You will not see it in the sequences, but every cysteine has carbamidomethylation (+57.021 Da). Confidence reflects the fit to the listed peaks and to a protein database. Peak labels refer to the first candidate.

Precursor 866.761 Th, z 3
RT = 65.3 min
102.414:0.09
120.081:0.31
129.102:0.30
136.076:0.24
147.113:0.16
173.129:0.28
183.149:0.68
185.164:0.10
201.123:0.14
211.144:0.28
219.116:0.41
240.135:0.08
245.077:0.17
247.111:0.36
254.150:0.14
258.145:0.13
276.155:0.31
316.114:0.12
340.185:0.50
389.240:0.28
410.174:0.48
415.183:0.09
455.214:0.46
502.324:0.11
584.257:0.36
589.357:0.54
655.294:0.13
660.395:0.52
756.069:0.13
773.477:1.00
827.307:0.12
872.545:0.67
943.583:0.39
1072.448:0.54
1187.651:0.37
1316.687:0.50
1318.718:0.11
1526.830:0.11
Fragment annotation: 147.11 (y1) | 276.16 (y2) | 389.24 (y3) | 502.32 (y4) | 589.36 (y5) | 660.40 (y6) | 773.48 (y7) | 872.55 (y8) | 943.58 (y9) | 1187.65 (y11) | 1316.69 (y12) | 1526.83 (y14) | 247.11 (b2) | 410.17 (b3) | 1072.45 (b9) | 129.10 (y1-H2O) | 258.15 (y2-H2O) | 827.31 (b7-H2O) | 219.12 (a2) | 173.13 (int SL-CO) | 183.15 (int PI-CO) | 201.12 (int SL) | 211.14 (int PI) | 245.08 (int ED) | 316.11 (int DEA) | 340.19 (int PIE) | 415.18 (int DEAV) | 455.21 (int PIED) | 584.26 (int PIEDE) | 655.29 (int PIEDEA) | 136.08 (imm Y)
Best candidate: M(ox)VYSTCSLNPIEDEAVIASLLEK (prob. 0.99)
Molecular formula: C112H184N26O40S2
Monoisotopic mass: 2597.2605 Da
Intensity explained: 92%
Bond coverage: 14 of 22
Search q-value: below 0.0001
Species: Homo sapiens
Order not shown by the fragments: M1-V2, S4-N9, P10-I11, D13-E14

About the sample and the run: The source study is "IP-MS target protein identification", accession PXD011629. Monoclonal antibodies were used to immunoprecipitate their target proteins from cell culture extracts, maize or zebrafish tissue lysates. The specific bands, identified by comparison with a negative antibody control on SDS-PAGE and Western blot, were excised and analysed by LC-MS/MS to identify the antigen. The sample: material: SDS-PAGE gel band of immunoprecipitate; treatment: immunoprecipitation with monoclonal antibody; extract: antibody pull-down, in-gel digest. enzyme=trypsin. Fragmented by HCD.